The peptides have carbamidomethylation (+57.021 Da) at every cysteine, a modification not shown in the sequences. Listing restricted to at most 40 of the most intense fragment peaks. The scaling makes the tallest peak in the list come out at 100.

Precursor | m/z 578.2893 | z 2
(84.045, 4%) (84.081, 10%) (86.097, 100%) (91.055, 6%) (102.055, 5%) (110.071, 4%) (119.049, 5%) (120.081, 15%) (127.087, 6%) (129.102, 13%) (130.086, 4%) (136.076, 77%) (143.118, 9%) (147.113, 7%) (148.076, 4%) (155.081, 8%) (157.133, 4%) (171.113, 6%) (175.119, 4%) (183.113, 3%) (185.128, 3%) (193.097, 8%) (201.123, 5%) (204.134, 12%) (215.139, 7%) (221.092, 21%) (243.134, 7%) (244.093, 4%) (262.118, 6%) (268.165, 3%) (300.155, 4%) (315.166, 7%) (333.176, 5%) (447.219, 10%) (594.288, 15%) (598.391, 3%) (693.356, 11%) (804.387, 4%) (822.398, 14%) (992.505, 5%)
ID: YGIEVFNEGK
Reliability: very strong, 99%
Molecular formula: C53H78N12O17; Explained intensity: 87%; Bond coverage: 9 of 9; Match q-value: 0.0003; Measured neutral mass: 1154.564 Da; Residues the ladder does not order: none
Peaks accounted for:
84.045 immonium E-H2O
84.081 immonium K-NH3
86.097 immonium L/I
102.055 immonium E
120.081 immonium F
129.102 y1-H2O
130.086 y1-NH3
136.076 immonium Y
143.118 int(GI-CO)
147.113 y1
171.113 int(GI)
193.097 a2
204.134 y2
215.139 int(IE-CO)
221.092 b2
243.134 int(IE)
244.093 int(NE)
262.118 int(FN)
300.155 int(GIE)
315.166 y3-H2O
333.176 y3
447.219 y4
594.288 y5
693.356 y6
804.387 y7-H2O
822.398 y7
992.505 y9

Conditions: Peptides were generated by digestion with trypsin. Spectra were recorded on Q Exactive using HCD fragmentation.